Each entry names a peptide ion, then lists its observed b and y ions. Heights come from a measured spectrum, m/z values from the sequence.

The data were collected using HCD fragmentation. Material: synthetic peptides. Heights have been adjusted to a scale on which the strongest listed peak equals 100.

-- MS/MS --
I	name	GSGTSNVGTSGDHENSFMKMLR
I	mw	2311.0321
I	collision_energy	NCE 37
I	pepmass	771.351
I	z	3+
MZ	height	assignment
1464.672	25	y12
1292.624	42	y10
1155.565	67	y9
1026.522	91	y8
912.479	45	y7
904.925	19	y16++
855.390	73	y15++
826.880	18	y14++
776.356	33	y13++
732.840	27	y12++
678.379	28	y5
646.816	47	y10++
419.243	38	y3
288.203	32	y2
202.082	38	b3
175.119	100	y1
145.061	16	b2

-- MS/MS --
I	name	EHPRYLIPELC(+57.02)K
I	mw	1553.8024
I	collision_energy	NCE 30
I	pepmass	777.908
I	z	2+
MZ	height	assignment
1408.704	7	b11
1288.708	24	y10
1248.674	36	b10
1135.589	42	b9
1006.547	6	b8
909.494	100	b7
796.410	15	b6
759.407	9	y6
713.387	34	y11++
704.856	6	b11++
646.323	98	y5
644.858	19	y10++
624.840	7	b10++
568.298	11	b9++
549.270	3	y4
520.263	3	b4
455.251	7	b7++
420.228	26	y3
398.709	2	b6++
307.143	72	y2
267.109	30	b2
147.113	14	y1

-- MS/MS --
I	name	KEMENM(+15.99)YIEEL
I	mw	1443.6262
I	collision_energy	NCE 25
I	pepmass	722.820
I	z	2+
MZ	height	assignment
1313.539	14	b10
1184.496	63	b9
1056.455	42	y8
1055.454	100	b8
942.370	93	b7
779.306	38	b6
657.273	20	b10++
592.752	37	b9++
528.230	25	b8++
503.271	10	y4
471.688	28	b7++
390.187	26	y3
389.185	30	b3
261.145	28	y2
132.102	35	y1

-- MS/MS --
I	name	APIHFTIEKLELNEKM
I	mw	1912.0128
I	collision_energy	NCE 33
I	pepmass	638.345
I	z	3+
MZ	height	assignment
1347.719	16	y11
1037.578	19	b9
1004.544	19	y8
909.483	76	b8
882.488	14	b15++
876.450	59	y7
872.969	28	y14++
818.441	16	b14++
816.427	100	y13++
780.440	38	b7
763.365	65	y6
753.919	18	b13++
747.897	41	y12++
696.898	20	b12++
667.356	42	b6
640.356	30	b11++
634.323	46	y5
575.835	25	b10++
566.309	38	b5
521.239	28	y4
519.293	12	b9++
502.776	18	y8++
419.240	53	b4
282.181	32	b3
278.153	77	y2
261.123	41	y4++
169.097	98	b2
150.058	81	y1

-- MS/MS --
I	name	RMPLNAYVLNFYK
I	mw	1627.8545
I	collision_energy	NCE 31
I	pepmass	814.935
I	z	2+
MZ	height	assignment
1482.756	31	b12
1472.761	2	y12
1341.720	6	y11
1319.693	73	b11
1172.625	93	b10
1058.582	74	b9
1017.540	2	y8
946.503	39	y7
945.497	100	b8
846.429	56	b7
783.440	13	y6
684.372	33	y5
683.366	27	b6
660.350	55	b11++
612.329	11	b5
586.816	18	b10++
571.287	39	y4
529.794	31	b9++
498.286	3	b4
473.755	17	y7++
473.252	64	b8++
457.245	39	y3
423.718	22	b7++
342.187	8	b6++
310.176	90	y2
288.149	14	b2
147.113	60	y1

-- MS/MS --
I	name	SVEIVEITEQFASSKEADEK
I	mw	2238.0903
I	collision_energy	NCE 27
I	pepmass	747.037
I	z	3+
MZ	height	assignment
1469.675	9	y13
1111.527	10	y10
1027.002	76	y18++
1000.520	9	b9
982.478	11	b18++
962.481	54	y17++
905.939	92	y16++
893.421	14	y8
856.405	84	y15++
791.883	40	y14++
735.341	41	y13++
719.357	100	y6
684.818	7	y12++
528.303	9	b5
429.234	23	b4
316.150	61	b3
276.155	15	y2
187.108	47	b2
147.113	24	y1

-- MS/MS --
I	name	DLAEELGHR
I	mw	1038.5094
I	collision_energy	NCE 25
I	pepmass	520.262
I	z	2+
MZ	height	assignment
865.405	4	b8
811.406	98	y7
740.369	63	y6
728.346	2	b7
671.325	5	b6
611.326	48	y5
558.241	15	b5
482.283	36	y4
462.749	28	y8++
429.198	15	b4
406.206	100	y7++
370.688	10	y6++
369.199	50	y3
312.178	11	y2
306.167	2	y5++
300.155	38	b3
229.118	84	b2
175.119	15	y1

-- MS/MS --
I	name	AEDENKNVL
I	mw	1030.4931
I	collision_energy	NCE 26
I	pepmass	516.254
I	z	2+
MZ	height	assignment
960.463	4	y8
900.406	62	b8
831.421	75	y7
801.337	100	b7
716.394	12	y6
687.294	29	b6
587.351	15	y5
559.199	5	b5
480.735	3	y8++
473.308	7	y4
450.707	19	b8++
445.157	5	b4
416.214	2	y7++
401.172	27	b7++
345.213	1	y3
344.151	1	b6++
316.114	16	b3
231.170	14	y2
201.087	76	b2
132.102	56	y1

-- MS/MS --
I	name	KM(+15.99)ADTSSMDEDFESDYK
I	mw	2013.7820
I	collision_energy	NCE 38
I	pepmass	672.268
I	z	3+
MZ	height	assignment
1227.450	2	b11
1147.443	22	y9
1032.416	15	y8
983.381	9	b9
903.373	35	y7
868.354	6	b8
788.346	39	y6
737.313	36	b7
650.281	11	b6
641.278	40	y5
563.249	14	b5
512.235	59	y4
462.202	18	b4
425.203	19	y3
347.175	3	b3
310.176	100	y2
276.138	3	b2
147.113	37	y1

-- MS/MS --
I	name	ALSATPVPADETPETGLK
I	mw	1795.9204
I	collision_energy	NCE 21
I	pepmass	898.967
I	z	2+
MZ	height	assignment
1612.807	1	y16
1525.774	1	y15
1480.717	1	b15
1454.737	8	y14
1379.669	1	b14
1353.690	100	y13
1256.637	4	y12
1157.568	72	y11
1153.573	2	b12
1060.516	2	y10
1052.526	1	b11
989.479	3	y9
923.483	1	b10
874.452	3	y8
863.449	1	y17++
808.456	2	b9
806.907	9	y16++
763.391	4	y15++
745.409	4	y7
727.872	21	y14++
677.348	36	y13++
644.361	11	y6
640.366	40	b7
628.822	1	y12++
579.288	13	y11++
541.298	4	b6
444.245	76	b5
418.266	2	y4
343.198	9	b4
317.218	3	y3
272.160	6	b3
260.197	1	y2
185.128	4	b2
147.113	2	y1

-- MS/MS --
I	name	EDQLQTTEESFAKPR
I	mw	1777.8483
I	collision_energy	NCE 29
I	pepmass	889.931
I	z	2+
MZ	height	assignment
1406.727	23	y12
1293.643	77	y11
1165.585	100	y10
1064.537	54	y9
963.489	38	y8
834.447	30	y7
825.410	12	y14++
767.897	24	y13++
705.404	25	y6
703.867	14	y12++
647.325	12	y11++
614.278	12	b5
486.219	28	b4
471.304	14	y4
400.267	18	y3
373.135	74	b3
272.172	68	y2
175.119	13	y1